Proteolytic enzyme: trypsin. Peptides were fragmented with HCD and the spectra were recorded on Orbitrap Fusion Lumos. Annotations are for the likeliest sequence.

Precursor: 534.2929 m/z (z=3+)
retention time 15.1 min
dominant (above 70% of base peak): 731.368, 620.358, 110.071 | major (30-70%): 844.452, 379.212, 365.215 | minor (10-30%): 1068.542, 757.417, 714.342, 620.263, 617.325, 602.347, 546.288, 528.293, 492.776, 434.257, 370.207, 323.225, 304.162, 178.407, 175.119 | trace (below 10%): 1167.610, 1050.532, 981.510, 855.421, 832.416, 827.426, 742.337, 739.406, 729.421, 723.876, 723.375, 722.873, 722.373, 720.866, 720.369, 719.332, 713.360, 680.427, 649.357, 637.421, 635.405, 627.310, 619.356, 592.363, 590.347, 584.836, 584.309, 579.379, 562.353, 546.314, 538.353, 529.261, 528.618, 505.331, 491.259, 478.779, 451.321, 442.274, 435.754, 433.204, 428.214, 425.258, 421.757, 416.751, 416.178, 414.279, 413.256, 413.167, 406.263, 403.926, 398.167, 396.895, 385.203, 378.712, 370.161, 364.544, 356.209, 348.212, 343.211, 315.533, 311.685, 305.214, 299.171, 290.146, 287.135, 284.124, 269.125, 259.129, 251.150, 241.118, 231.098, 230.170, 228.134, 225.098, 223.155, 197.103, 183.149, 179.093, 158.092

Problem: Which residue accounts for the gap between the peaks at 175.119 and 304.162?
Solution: The observed gap, 129.043, agrees with the residue mass of glutamate (E), 129.043.

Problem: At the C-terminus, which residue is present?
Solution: It is arginine (R).

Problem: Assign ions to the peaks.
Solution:
110.071	Imm-H
158.092	y1-NH3
175.119	y1
197.103	SH-CO internal
223.155	HL-CO internal
225.098	SH internal
228.134	LN internal
251.150	HL internal
287.135	y2-NH3
299.171	LNA internal
304.162	y2
305.214	whole tag
370.207	b4-H2O(2+)
379.212	b4(2+)
406.263	a1
416.178	y3-NH3
428.214	NALE internal
433.204	y3
434.257	b1
435.754	b5(2+)
491.259	y8(2+)
492.776	b6(2+)
505.331	a2
528.293	b7(2+)
528.618	parent-NH3(3+)
529.261	y4-NH3
546.288	y4
584.309	y10(2+)
584.836	b8(2+)
592.363	a3
602.347	b3-H2O
617.325	y5
620.358	b3
649.357	b9(2+)
713.360	y6-H2O
714.342	y6-NH3
729.421	a4
731.368	y6
739.406	b4-H2O
757.417	b4
827.426	y7-NH3
844.452	y7
981.510	y8
1050.532	y9-H2O
1068.542	y9
1167.610	y10

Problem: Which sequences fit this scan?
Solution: (tmtpro)-EVSHLNALEER
Confidence in the match: 0.99